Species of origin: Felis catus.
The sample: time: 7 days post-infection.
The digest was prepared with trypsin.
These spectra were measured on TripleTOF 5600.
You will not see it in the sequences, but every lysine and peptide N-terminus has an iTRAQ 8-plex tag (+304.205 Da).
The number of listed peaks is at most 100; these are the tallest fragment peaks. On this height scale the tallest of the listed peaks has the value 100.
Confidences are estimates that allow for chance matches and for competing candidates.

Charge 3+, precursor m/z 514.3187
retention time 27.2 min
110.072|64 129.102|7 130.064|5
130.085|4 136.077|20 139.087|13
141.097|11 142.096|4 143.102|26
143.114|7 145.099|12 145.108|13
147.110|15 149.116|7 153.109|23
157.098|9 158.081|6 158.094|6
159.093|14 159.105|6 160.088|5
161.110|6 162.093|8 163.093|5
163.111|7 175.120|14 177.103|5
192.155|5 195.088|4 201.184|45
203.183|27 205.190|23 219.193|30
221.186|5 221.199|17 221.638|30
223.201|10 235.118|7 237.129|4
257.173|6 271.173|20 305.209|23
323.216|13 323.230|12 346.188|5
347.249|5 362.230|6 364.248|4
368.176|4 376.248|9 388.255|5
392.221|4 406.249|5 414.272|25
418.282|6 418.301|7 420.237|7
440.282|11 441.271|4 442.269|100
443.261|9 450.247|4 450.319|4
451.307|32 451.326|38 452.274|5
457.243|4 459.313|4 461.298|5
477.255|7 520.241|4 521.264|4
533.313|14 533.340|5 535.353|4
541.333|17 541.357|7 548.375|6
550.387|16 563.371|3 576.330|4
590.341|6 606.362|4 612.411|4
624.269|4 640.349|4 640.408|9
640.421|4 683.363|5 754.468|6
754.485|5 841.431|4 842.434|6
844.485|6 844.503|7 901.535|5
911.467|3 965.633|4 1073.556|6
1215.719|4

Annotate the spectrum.
110.07,Imm-H
221.64,b1 2+
271.17,b2 2+
305.21,whole tag
414.27,a1
442.27,b1
451.33,y1
541.33,b2
550.39,y2
612.41,a3
640.41,b3
754.47,y4
844.50,b5
901.54,y5

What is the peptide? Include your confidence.
- HVVFGFVK, 99%